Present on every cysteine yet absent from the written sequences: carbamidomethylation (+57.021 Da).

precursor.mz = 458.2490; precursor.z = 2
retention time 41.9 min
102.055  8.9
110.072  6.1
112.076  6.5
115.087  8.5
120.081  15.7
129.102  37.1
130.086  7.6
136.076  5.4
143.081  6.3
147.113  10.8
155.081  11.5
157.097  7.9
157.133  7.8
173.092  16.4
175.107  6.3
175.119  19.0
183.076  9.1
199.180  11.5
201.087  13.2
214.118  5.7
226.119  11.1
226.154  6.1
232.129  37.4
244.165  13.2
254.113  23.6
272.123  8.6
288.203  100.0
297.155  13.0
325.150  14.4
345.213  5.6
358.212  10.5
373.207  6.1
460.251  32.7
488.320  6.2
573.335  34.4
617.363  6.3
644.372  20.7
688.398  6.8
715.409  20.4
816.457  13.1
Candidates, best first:
1. EAAALGDIR 75%
2. EAAAAVDIR 25%
The fragments do not clearly separate these candidates.
Precursor neutral mass: 914.483 Da
Annotated peaks (top candidate): y1+ 175.119, y2+ 288.203, y4+ 460.251, y5+ 573.335, y6+ 644.372, y7+ 715.409, y7++ 358.212, b2+ 201.087, b3+ 272.123, b2-H2O+ 183.076, b3-H2O+ 254.113, b4-H2O+ 325.150, a1+ 102.055, a2+ 173.092, int(AA-CO) 115.087, int(AA) 143.081, int(AAA) 214.118

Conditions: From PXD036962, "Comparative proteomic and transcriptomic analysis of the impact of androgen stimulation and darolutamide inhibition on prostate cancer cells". Origin (species): Homo sapiens. The sample: strain: VCaP; material: prostate cancer cell line. The protease used was trypsin. How were the spectra acquired? On Q Exactive Plus, using HCD.